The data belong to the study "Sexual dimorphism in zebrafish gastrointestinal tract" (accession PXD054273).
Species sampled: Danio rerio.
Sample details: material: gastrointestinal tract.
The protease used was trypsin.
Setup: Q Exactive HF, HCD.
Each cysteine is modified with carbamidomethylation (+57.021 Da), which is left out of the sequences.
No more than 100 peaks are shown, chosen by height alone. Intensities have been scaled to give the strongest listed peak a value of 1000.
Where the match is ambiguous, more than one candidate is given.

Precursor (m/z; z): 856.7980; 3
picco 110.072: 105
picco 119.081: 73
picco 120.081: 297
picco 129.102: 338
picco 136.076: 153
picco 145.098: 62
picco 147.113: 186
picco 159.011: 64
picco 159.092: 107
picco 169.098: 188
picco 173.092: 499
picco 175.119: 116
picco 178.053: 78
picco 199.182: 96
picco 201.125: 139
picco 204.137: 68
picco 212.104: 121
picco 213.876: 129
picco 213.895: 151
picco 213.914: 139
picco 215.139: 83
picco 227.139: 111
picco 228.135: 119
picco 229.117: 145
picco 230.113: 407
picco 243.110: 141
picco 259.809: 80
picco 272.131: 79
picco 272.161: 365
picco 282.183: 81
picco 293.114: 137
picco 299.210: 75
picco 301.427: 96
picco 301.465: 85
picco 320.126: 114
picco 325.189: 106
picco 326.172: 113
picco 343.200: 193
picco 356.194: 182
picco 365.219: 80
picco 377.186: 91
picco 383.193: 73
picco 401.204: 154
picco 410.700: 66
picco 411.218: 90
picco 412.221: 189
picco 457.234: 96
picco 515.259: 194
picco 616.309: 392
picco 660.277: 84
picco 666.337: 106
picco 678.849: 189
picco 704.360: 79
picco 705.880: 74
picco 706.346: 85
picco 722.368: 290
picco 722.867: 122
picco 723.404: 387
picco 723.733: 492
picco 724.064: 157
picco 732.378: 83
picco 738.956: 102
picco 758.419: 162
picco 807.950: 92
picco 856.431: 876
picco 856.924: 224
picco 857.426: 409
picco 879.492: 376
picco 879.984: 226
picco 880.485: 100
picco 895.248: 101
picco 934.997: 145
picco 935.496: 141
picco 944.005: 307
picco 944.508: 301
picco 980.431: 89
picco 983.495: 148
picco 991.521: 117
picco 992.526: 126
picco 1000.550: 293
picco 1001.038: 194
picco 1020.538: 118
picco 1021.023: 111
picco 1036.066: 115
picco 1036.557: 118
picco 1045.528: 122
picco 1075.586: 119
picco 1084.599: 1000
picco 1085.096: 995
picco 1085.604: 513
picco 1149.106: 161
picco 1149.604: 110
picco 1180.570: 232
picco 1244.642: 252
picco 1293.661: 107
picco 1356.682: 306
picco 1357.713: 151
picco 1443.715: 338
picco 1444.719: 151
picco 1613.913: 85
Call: TAVEPALEGSPTAGSLKDVVEELKK
P(correct): 90%
PTMs: none | Theoretical neutral mass: 2567.3694 Da | Bonds covered: 9 of 24 | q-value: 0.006 | Protein match: Apolipoprotein A-II (apoa2, B3DFP9) | Organism: Danio rerio | Observed mass: 2567.372 Da | Stretches of unproven order: T1-A2, G9-S10, P11-K24
Assigned peaks:
* 147.113 = y1
* 1613.913 = y15
* 879.492 = y17(2+)
* 944.005 = y18(2+)
* 1000.550 = y19(2+)
* 1036.066 = y20(2+)
* 1084.599 = y21(2+)
* 1149.106 = y22(2+)
* 173.092 = b2
* 272.161 = b3
* 401.204 = b4
* 129.102 = y1-18
* 934.997 = y18-18(2+)
* 1075.586 = y21-18(2+)
* 383.193 = b4-18
* 145.098 = a2
* 212.104 = int TAG-18
* 230.113 = int TAG
* 282.183 = int PAL
* 326.172 = int VEP
* 343.200 = int KDV
* 935.496 = y18-18(2+)+i
* 944.508 = y18(2+)+i
* 1085.096 = y21(2+)+i
* 1085.604 = y21(2+)+2i
* 1149.604 = y22(2+)+i